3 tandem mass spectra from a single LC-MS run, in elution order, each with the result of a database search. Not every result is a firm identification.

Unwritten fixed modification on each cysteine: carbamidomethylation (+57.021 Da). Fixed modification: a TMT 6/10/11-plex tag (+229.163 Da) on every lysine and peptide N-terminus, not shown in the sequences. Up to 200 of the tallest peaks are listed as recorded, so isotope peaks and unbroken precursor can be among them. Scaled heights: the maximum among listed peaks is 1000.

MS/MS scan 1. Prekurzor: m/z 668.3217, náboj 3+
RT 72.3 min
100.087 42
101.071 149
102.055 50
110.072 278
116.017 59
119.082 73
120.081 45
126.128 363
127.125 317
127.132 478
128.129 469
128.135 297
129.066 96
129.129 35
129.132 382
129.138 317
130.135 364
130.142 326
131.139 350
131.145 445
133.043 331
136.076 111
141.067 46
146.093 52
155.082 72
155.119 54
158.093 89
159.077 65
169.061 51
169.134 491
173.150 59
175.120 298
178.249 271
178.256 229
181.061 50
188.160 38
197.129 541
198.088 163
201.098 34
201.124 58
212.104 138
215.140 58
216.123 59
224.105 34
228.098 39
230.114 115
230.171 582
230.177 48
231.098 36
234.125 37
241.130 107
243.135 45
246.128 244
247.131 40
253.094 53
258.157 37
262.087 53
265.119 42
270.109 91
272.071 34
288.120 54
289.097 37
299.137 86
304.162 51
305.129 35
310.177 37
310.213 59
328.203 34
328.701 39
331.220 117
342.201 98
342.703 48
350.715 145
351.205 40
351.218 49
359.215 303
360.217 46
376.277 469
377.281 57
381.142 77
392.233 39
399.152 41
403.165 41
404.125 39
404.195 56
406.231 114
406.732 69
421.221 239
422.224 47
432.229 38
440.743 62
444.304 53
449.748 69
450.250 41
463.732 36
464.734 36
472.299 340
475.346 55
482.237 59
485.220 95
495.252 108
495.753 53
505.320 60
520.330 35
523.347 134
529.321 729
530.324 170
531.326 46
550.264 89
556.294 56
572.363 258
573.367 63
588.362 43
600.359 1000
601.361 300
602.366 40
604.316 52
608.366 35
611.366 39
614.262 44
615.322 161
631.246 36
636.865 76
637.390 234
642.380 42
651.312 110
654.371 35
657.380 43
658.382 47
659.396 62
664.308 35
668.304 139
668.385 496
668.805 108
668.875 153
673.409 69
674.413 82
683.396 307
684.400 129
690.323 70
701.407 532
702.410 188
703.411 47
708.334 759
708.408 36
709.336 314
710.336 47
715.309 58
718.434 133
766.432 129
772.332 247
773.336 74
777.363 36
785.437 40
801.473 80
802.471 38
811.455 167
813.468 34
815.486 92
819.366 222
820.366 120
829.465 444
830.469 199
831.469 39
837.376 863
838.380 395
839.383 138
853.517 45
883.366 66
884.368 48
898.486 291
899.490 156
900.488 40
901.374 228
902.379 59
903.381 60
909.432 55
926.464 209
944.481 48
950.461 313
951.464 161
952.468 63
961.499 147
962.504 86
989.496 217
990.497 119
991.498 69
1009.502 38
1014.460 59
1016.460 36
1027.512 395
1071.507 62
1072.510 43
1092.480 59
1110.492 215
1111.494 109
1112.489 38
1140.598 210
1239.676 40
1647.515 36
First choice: ELGATQCIEGTEYM(+15.99)R [confident]
Mods: oxidation on M14 | Theoretical neutral mass: 2001.9339 Da | Mass error: +4.7 ppm | From protein: Cytochrome c family protein (Dhaf_0258, B8G0Q7)
Matched peaks:
  101.071 Imm-Q
  102.055 Imm-E
  126.128 reporter
  127.125 reporter
  127.132 reporter
  128.129 reporter
  128.135 reporter
  129.129 reporter
  129.132 reporter
  129.138 reporter
  130.135 reporter
  130.142 reporter
  131.139 reporter
  131.145 reporter
  133.043 Imm-C(cam)
  136.076 Imm-Y
  158.093 y(1)-NH3
  175.120 y(1)
  212.104 internal GAT-H2O
  230.114 internal GAT
  230.171 whole tag
  258.157 y(2)-CH4SO
  270.109 internal EGT-H2O
  288.120 internal EGT
  305.129 y(2)-NH3
  331.220 a(1)
  359.215 b(1)
  360.217 b(1) 13C
  403.165 internal CIE
  421.221 y(3)-CH4SO
  422.224 y(3)-CH4SO 13C
  444.304 a(2)
  472.299 b(2)
  485.220 y(3)
  529.321 b(3)
  530.324 b(3) 13C
  531.326 b(3) 13C2
  550.264 y(4)-CH4SO
  572.363 a(4)
  573.367 a(4) 13C
  600.359 b(4)
  601.361 b(4) 13C
  602.366 b(4) 13C2
  614.262 y(4)
  651.312 y(5)-CH4SO
  673.409 a(5)
  683.396 b(5)-H2O
  684.400 b(5)-H2O 13C
  701.407 b(5)
  702.410 b(5) 13C
  703.411 b(5) 13C2
  708.334 y(6)-CH4SO
  709.336 y(6)-CH4SO 13C
  710.336 y(6)-CH4SO 13C2
  715.309 y(5)
  772.332 y(6)
  773.336 y(6) 13C
  801.473 a(6)
  802.471 a(6) 13C
  811.455 b(6)-H2O
  829.465 b(6)
  830.469 b(6) 13C
  831.469 b(6) 13C2
  837.376 y(7)-CH4SO
  838.380 y(7)-CH4SO 13C
  839.383 y(7)-CH4SO 13C2
  883.366 y(7)-H2O
  884.368 y(7)-H2O 13C
  901.374 y(7)
  902.379 y(7) 13C
  903.381 y(7) 13C2
  950.461 y(8)-CH4SO
  951.464 y(8)-CH4SO 13C
  952.468 y(8)-CH4SO 13C2
  961.499 a(7)
  962.504 a(7) 13C
  989.496 b(7)
  990.497 b(7) 13C
  991.498 b(7) 13C2
  1014.460 y(8)
  1110.492 y(9)-CH4SO
  1111.494 y(9)-CH4SO 13C
  1112.489 y(9)-CH4SO 13C2

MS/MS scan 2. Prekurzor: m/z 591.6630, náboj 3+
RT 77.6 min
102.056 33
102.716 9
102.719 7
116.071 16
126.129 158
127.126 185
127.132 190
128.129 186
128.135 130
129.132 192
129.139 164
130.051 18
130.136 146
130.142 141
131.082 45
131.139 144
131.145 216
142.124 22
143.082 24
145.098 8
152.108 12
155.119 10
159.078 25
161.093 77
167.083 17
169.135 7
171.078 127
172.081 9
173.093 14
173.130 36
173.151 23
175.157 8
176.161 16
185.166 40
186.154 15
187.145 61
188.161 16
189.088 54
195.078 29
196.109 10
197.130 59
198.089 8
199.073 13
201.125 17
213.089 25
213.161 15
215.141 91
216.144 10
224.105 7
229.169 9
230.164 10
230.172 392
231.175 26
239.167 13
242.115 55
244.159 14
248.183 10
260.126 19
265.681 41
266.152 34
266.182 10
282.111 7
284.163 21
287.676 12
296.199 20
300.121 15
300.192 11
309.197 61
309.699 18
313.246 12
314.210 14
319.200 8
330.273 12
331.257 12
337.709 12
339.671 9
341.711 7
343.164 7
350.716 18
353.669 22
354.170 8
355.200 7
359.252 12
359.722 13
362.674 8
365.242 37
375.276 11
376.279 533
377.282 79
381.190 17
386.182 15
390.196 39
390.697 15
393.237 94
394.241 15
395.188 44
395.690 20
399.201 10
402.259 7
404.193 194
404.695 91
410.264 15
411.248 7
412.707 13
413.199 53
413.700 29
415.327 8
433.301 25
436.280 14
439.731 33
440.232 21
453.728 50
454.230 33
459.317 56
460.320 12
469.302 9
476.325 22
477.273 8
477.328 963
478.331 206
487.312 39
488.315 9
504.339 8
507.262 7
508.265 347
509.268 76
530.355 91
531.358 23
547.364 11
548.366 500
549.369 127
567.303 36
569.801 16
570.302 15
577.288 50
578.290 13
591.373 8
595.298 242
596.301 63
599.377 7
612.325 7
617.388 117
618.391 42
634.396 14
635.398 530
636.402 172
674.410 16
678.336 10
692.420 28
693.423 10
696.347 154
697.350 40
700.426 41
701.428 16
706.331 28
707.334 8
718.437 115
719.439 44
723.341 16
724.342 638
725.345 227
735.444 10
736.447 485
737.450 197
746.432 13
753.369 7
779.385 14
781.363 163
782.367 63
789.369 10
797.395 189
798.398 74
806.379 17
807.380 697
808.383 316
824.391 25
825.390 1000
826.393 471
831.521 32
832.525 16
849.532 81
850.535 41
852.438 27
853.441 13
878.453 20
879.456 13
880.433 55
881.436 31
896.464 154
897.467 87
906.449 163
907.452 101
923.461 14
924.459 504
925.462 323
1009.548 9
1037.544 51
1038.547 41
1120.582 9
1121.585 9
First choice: YDSETVITSATK [confident]
Mods: only the fixed ones | Theoretical neutral mass: 1771.9609 Da | Mass error: +3.5 ppm | From protein: Basic membrane lipoprotein (Dhaf_2259, B8FSS9)
Matched peaks:
  102.056 Imm-E
  126.129 reporter
  127.126 reporter
  127.132 reporter
  128.129 reporter
  128.135 reporter
  129.132 reporter
  129.139 reporter
  130.136 reporter
  130.142 reporter
  131.082 internal SA-CO
  131.139 reporter
  131.145 reporter
  145.098 internal AT-CO
  159.078 internal SA
  161.093 internal TS-CO
  171.078 internal TS-H2O
  172.081 internal TS-H2O 13C
  173.093 internal AT
  173.130 internal TV-CO
  185.166 internal VI-CO
  187.145 internal IT-CO
  189.088 internal TS
  197.130 internal IT-H2O
  201.125 internal TV
  213.161 internal VI
  215.141 internal IT
  216.144 internal IT 13C
  230.164 y(2)-H2O++
  230.172 whole tag
  231.175 whole tag 13C
  239.167 y(2)++
  242.115 internal TSA-H2O
  260.126 internal TSA
  265.681 y(3)-H2O++
  266.182 y(3)-H2O++ 13C
  296.199 internal TVI-H2O
  309.197 y(4)-H2O++
  309.699 y(4)-H2O++ 13C
  314.210 internal TVI
  359.252 y(1)-NH3
  359.722 y(5)-H2O++
  365.242 a(1)
  376.279 y(1)
  377.282 y(1) 13C
  393.237 b(1)
  394.241 b(1) 13C
  459.317 y(2)-H2O
  460.320 y(2)-H2O 13C
  477.328 y(2)
  478.331 y(2) 13C
  508.265 b(2)
  509.268 b(2) 13C
  530.355 y(3)-H2O
  531.358 y(3)-H2O 13C
  548.366 y(3)
  549.369 y(3) 13C
  567.303 a(3)
  577.288 b(3)-H2O
  578.290 b(3)-H2O 13C
  595.298 b(3)
  596.301 b(3) 13C
  617.388 y(4)-H2O
  618.391 y(4)-H2O 13C
  635.398 y(4)
  636.402 y(4) 13C
  696.347 a(4)
  697.350 a(4) 13C
  706.331 b(4)-H2O
  707.334 b(4)-H2O 13C
  718.437 y(5)-H2O
  719.439 y(5)-H2O 13C
  724.342 b(4)
  725.345 b(4) 13C
  736.447 y(5)
  737.450 y(5) 13C
  797.395 a(5)
  798.398 a(5) 13C
  807.380 b(5)-H2O
  808.383 b(5)-H2O 13C
  825.390 b(5)
  826.393 b(5) 13C
  831.521 y(6)-H2O
  832.525 y(6)-H2O 13C
  849.532 y(6)
  850.535 y(6) 13C
  896.464 a(6)
  897.467 a(6) 13C
  906.449 b(6)-H2O
  907.452 b(6)-H2O 13C
  924.459 b(6)
  925.462 b(6) 13C
  1009.548 a(7)
  1037.544 b(7)
  1038.547 b(7) 13C
  1120.582 b(8)-H2O
  1121.585 b(8)-H2O 13C

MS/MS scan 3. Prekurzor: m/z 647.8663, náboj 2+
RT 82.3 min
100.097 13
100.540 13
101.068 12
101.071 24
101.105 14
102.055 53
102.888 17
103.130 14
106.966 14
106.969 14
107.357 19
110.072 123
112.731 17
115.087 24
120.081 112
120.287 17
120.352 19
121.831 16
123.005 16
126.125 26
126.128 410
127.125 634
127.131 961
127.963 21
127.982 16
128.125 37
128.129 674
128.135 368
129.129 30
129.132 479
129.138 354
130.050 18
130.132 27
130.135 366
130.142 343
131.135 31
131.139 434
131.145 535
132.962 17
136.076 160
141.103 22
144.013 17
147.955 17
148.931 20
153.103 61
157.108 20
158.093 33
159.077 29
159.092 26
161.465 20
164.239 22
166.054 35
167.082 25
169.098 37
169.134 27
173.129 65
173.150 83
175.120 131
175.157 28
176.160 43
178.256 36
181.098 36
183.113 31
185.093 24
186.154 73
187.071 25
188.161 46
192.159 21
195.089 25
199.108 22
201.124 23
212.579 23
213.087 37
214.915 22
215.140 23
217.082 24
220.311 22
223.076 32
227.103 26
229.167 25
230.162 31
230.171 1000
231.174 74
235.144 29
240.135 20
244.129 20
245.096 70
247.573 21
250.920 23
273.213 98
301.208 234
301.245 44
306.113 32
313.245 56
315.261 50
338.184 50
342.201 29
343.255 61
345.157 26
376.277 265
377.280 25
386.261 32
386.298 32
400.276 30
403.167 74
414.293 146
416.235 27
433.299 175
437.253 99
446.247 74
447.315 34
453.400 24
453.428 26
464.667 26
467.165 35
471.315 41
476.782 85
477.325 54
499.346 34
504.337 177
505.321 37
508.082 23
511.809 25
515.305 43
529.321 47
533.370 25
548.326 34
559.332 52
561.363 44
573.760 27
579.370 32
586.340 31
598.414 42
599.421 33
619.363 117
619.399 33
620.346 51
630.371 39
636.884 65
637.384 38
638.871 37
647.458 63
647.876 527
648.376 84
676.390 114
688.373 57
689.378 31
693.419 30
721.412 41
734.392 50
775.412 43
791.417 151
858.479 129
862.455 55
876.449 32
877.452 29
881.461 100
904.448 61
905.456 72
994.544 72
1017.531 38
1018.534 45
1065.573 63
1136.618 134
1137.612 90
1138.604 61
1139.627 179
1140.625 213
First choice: LGETIDYVR [possible]; else LGETLDYVR [possible]
Matched peaks for the leading candidate:
  102.055 Imm-E
  126.125 reporter
  126.128 reporter
  127.125 reporter
  127.131 reporter
  128.125 reporter
  128.129 reporter
  128.135 reporter
  129.129 reporter
  129.132 reporter
  129.138 reporter
  130.132 reporter
  130.135 reporter
  130.142 reporter
  131.135 reporter
  131.139 reporter
  131.145 reporter
  136.076 Imm-Y
  157.108 y(1)-H2O
  158.093 y(1)-NH3
  175.120 y(1)
  230.171 whole tag
  231.174 whole tag 13C
  315.261 a(1)
  343.255 b(1)
  400.276 b(2)
  437.253 y(3)
  529.321 b(3)
  630.371 b(4)
  858.479 b(6)

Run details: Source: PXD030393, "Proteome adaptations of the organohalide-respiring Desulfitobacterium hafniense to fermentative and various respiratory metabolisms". The material is from Desulfitobacterium hafniense DCB-2. The sample: strain: DCB-2; material: cells; extract: OFF-Gel peptide fraction; fraction: 01. The digestion used trypsin. Acquisition: HCD on Orbitrap Fusion Lumos.